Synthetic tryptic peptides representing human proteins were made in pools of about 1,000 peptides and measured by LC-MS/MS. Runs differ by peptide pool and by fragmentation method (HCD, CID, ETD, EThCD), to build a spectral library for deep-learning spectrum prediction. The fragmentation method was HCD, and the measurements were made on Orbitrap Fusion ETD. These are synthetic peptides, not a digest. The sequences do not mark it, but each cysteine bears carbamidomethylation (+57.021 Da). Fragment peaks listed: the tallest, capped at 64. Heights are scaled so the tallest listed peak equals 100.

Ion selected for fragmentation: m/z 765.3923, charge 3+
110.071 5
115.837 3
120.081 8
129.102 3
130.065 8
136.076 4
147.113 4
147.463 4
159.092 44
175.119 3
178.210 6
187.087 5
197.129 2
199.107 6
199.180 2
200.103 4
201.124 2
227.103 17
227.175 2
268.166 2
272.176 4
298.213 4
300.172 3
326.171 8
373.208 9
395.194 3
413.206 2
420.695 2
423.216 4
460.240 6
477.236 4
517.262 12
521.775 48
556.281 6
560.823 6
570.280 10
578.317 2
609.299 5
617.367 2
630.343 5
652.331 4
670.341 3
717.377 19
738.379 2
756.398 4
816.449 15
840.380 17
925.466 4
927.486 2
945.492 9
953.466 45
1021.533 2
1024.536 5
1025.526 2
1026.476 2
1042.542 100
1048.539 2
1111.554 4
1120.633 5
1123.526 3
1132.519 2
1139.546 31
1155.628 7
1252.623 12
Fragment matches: 147.113 y1, 373.208 y3, 460.240 y4, 517.262 y5, 630.343 y6, 717.377 y7, 816.449 y8, 945.492 y9, 1042.542 y10, 521.775 y10^2, 1155.628 y11, 578.317 y11^2, 670.341 y18^3, 423.216 b3, 840.380 b7, 420.695 b7^2, 953.466 b8, 477.236 b8^2, 1139.546 b9, 570.280 b9^2, 1252.623 b10, 129.102 y1-H2O, 927.486 y9-H2O, 1024.536 y10-H2O, 1025.526 y10-NH3, 925.466 a8, 1111.554 a9, 199.107 int(PE-CO), 201.124 int(SI), 227.103 int(PE), 272.176 int(LW-CO), 300.172 int(LW), 326.171 int(PEV), 413.206 int(PEVS), 110.071 imm. H, 159.092 imm. W
Proposed peptide: WVHVSCALWIPEVSIGSPEK
Certainty: high
Runners-up: none found
Chemical formula: C106H160N26O29S | Calculated monoisotopic mass: 2293.1565 Da | Precursor error: -0.6 ppm | Share of listed intensity explained: 83% | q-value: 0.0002 | Precursor neutral mass: 2293.155 Da | Order not fixed by the main ion series: W1-V2, V4-A7, P18-E19